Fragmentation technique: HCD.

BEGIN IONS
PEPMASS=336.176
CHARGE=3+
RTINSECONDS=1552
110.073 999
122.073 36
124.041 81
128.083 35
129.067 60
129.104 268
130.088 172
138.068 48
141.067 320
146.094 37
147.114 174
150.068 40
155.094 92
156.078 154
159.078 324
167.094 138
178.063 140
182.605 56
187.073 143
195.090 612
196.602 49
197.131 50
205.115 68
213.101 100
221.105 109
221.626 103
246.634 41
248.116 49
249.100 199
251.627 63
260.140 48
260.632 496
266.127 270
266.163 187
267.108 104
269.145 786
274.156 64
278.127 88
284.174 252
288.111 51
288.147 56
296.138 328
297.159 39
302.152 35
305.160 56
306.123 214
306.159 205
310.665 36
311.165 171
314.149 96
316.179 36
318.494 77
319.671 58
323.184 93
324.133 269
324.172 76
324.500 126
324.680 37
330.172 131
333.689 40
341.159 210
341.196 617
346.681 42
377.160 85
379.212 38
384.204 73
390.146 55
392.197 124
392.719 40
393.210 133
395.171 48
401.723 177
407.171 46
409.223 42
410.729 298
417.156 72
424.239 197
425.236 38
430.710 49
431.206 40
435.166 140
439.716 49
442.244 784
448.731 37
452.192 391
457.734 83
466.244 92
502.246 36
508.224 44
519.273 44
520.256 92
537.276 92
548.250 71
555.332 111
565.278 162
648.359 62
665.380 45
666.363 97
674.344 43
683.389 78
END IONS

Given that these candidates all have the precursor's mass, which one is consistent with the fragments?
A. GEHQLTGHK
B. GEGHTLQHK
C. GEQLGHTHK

A, namely GEHQLTGHK. How many b and y ions does each candidate match? 13 for A, 5 for B and 5 for C.

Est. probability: 99%
Ions assigned: y1 147.11, y2 284.17, y3 341.20, y4 442.24, y4++ 221.63, y5 555.33, y6 683.39, y7++ 410.73, y7+++ 274.16, b2 187.07, b3 324.13, b4 452.19, b5 565.28, b8++ 430.71, y1-H2O 129.10, y1-NH3 130.09, y2-H2O 266.16, y3-H2O 323.18, y3-NH3 324.17, y4-H2O 424.24, y6-H2O 665.38, y6-NH3 666.36, y6-NH3++ 333.69, y7-H2O++ 401.72, y8-H2O++ 466.24, b3-H2O 306.12, b4-NH3 435.17, b5-NH3 548.25, a2 159.08, a3 296.14, parent-H2O+++ 330.17, internal GH-CO 167.09, internal GH 195.09, internal HQ 266.13, internal EHQ-H2O 377.16, internal HQL 379.21, internal EHQ 395.17, internal LTGH 409.22, imm H 110.07